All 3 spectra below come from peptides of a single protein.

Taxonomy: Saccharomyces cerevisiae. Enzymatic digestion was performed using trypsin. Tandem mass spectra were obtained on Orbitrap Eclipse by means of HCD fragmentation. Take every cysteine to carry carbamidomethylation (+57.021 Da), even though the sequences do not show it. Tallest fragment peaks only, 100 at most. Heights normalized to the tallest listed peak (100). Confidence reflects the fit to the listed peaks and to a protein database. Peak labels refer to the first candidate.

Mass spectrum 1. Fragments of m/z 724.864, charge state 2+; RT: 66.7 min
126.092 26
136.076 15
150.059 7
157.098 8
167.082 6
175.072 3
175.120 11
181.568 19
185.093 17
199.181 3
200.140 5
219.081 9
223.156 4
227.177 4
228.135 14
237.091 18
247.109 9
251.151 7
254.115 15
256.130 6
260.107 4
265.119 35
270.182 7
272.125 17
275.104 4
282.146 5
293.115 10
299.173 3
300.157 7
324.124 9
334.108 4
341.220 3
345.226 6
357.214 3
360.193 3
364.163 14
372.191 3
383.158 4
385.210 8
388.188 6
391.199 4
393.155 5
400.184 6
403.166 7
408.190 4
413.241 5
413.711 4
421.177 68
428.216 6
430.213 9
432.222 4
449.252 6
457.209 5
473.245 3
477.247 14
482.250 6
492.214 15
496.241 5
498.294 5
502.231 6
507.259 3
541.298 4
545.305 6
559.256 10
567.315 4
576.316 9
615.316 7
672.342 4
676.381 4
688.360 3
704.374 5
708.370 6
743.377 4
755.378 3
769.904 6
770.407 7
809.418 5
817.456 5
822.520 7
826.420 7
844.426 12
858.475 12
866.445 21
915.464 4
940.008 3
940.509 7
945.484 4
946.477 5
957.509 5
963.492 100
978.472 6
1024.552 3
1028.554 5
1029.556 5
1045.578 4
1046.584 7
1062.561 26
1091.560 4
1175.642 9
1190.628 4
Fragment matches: y(1) = 150.059, y(2) = 237.091, y(3) = 324.124, y(4) = 421.177, y(5) = 492.214, b(2) = 260.107, b(3) = 430.213, b(4) = 559.256, b(5) = 672.342, b(7) = 844.426, b(8) = 957.509, b(9) = 1028.554, y(2)-H2O = 219.081, y(4)-H2O = 403.166, b(6)-H2O = 755.378, b(7)-H2O = 826.420, b(7)-H2O++ = 413.711, int(PSS-H2O) = 254.115, int(APS) = 256.130, int(PSS) = 272.125, int(TALA) = 357.214, int(K[+42.0106]EI) = 413.241, int(QK[+42.0106]E) = 428.216, int(QK[+42.0106]EI) = 541.298, immonium K(ac)-NH3 = 126.092, b(9) M+1 = 1029.556
What it could be:
#1 MQK[+42.0106]EITALAPSSM: 99%

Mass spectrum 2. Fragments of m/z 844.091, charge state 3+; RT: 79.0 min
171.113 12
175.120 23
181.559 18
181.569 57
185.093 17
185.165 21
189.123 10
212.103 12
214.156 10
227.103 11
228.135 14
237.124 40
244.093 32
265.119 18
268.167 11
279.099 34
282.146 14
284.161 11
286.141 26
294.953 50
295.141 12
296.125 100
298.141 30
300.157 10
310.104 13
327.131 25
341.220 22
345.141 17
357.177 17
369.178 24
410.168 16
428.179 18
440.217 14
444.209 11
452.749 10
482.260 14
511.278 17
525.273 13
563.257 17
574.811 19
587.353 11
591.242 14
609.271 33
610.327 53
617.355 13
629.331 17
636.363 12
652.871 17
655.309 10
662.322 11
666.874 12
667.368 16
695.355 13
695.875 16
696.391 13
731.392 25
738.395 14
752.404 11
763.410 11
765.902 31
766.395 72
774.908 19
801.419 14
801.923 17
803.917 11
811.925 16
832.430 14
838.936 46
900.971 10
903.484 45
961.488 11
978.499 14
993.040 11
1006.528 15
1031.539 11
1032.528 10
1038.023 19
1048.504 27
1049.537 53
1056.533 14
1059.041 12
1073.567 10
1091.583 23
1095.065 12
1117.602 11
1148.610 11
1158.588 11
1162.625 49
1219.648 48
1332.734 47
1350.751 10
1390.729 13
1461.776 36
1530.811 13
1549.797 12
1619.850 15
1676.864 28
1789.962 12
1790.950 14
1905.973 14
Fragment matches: y(2) = 296.125, b(3) = 298.141, b(4) = 369.178, b(5) = 482.260, b(6) = 629.331, b(7) = 766.395, b(10) = 1049.537, b(10)++ = 525.273, b(11) = 1162.625, b(12) = 1219.648, b(12)++ = 610.327, b(13) = 1332.734, b(13)++ = 666.874, b(14) = 1461.776, b(14)++ = 731.392, b(15)++ = 774.908, b(16) = 1619.850, b(17) = 1676.864, b(17)++ = 838.936, b(18) = 1789.962, y(2)-NH3 = 279.099, b(10)-H2O = 1031.539, b(15)-H2O = 1530.811, b(15)-H2O++ = 765.902, b(16)-H2O++ = 801.419, b(21)-NH3++ = 1059.041, a(7) = 738.395, int(LG) = 171.113, int(PS) = 185.093, int(PE) = 227.103, int(TY-CO) = 237.124, int(DQ) = 244.093, int(TY) = 265.119, int(GLE-H2O) = 282.146, int(PSV) = 284.161, int(GID) = 286.141, int(GLE) = 300.157, int(DQT-H2O) = 327.131, int(DQT) = 345.141, int(IDQ) = 357.177, int(PEALFH) = 695.355, b(16)-H2O++ M+1 = 801.923
What it could be:
#1 APEALFHPSVLGLESAGIDQTTYN: 99%

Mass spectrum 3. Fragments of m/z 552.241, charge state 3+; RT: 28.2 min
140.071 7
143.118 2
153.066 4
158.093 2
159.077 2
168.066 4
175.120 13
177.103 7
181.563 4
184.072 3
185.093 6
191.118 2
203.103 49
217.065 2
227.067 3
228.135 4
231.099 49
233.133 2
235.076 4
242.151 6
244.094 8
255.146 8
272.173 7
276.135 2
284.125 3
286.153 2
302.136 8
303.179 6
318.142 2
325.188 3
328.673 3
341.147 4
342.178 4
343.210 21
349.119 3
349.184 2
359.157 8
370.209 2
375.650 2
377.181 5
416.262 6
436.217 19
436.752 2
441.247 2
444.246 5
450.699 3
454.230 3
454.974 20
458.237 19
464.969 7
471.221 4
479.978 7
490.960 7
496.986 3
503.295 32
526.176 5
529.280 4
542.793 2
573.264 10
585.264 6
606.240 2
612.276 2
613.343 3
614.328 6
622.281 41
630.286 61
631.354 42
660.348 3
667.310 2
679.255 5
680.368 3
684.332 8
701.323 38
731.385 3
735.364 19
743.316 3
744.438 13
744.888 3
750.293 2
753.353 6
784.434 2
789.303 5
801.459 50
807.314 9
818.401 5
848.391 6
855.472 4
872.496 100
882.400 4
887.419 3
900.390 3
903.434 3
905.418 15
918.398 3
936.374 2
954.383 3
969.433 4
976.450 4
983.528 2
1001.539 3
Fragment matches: y(1) = 175.120, y(2) = 272.173, y(3) = 343.210, y(4) = 458.237, y(5) = 573.264, y(6) = 630.286, y(7) = 701.323, y(8) = 848.391, y(9) = 905.418, y(10) = 976.450, b(4) = 349.119, b(6) = 679.255, b(7) = 750.293, b(7)++ = 375.650, b(8) = 807.314, b(9) = 954.383, y(1)-NH3 = 158.093, y(2)-NH3 = 255.146, y(6)-H2O = 612.276, b(3)-H2O = 184.072, b(8)-CH4SO = 743.316, b(8)-H2O = 789.303, b(9)-H2O = 936.374, int(AGD) = 244.094, int(AGF) = 276.135, int(DAP) = 284.125, immonium K(ac) = 143.118
What it could be:
#1 GSGM[+15.9949]CK[+42.0106]AGFAGDDAPR: 99%

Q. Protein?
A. Actin (ACT1, P60010).

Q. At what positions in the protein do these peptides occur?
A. GSGMCKAGFAGDDAPR (13-28), APEALFHPSVLGLESAGIDQTTYN (257-280), MQKEITALAPSSM (313-325).

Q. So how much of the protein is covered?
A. The sequence coverage is 53 of 375 residues, equal to 14%.